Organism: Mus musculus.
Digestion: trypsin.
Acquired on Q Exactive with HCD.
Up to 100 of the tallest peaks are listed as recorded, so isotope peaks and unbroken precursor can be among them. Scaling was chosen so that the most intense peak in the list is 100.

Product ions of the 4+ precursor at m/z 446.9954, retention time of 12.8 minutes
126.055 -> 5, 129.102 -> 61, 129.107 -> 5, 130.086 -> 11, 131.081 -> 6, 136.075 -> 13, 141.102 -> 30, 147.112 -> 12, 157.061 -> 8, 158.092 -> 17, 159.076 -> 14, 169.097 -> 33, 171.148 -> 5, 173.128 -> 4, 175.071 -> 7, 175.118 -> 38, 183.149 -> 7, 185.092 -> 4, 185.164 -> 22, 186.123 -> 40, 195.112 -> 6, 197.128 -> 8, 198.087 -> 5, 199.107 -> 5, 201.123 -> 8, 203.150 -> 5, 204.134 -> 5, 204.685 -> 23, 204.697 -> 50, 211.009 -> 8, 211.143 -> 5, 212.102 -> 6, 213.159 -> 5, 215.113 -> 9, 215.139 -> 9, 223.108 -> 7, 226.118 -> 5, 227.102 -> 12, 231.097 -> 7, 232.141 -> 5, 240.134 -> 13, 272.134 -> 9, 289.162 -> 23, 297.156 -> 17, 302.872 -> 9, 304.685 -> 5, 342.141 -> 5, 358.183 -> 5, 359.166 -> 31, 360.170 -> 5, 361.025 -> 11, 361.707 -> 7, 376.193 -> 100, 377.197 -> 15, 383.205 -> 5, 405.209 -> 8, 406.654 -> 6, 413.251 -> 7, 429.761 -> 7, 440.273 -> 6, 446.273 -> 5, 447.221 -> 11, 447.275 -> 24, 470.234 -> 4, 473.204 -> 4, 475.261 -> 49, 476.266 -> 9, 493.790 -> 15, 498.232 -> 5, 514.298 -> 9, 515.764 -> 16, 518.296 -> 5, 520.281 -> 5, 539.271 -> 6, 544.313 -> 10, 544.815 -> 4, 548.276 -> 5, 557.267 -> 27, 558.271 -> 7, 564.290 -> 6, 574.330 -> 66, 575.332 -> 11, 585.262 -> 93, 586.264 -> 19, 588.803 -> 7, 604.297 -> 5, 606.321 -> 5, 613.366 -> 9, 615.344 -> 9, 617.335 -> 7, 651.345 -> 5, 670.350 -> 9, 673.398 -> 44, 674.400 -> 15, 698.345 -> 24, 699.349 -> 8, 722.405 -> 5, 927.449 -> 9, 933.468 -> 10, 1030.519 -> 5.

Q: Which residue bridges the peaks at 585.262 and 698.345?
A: Gap of 113.083 observed, consistent with residue mass 113.084 for leucine or isoleucine (L/I).

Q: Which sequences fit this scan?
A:
1. SDRPELTGAK[+57.0215]VVVSGGR (prob. 90%)

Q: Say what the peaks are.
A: y1 at 175.118, y2 at 232.141, y3 at 289.162, y4 at 376.193, y5 at 475.261, y6 at 574.330, y7 at 673.398, y8 2+ at 429.761, y10 2+ at 493.790, y11 2+ at 544.313, b3 at 359.166, b5 at 585.262, b6 at 698.345, b9 at 927.449, b11 2+ at 606.321, y1-NH3 at 158.092, y2-NH3 at 215.113, y3-NH3 at 272.134, y4-H2O at 358.183, b3-NH3 at 342.141, b10-NH3 2+ at 548.276, a2 at 175.071, a5 at 557.267, a6 at 670.350, internal TG-CO at 131.081, internal TG at 159.076, internal LT-H2O at 197.128, internal PE-CO at 199.107, internal LT at 215.139, internal PE at 227.102, internal RPE at 383.205, internal GAK[+57.0215]V at 413.251, internal DRPE at 498.232, b3 iso1 at 360.170, y4 iso1 at 377.197, y5 iso1 at 476.266, y11 2+ iso1 at 544.815, a5 iso1 at 558.271, y6 iso1 at 575.332, b5 iso1 at 586.264, y7 iso1 at 674.400, b6 iso1 at 699.349

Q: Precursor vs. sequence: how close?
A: Taking 446.9958 as the calculated m/z, the error equals -0.9 ppm.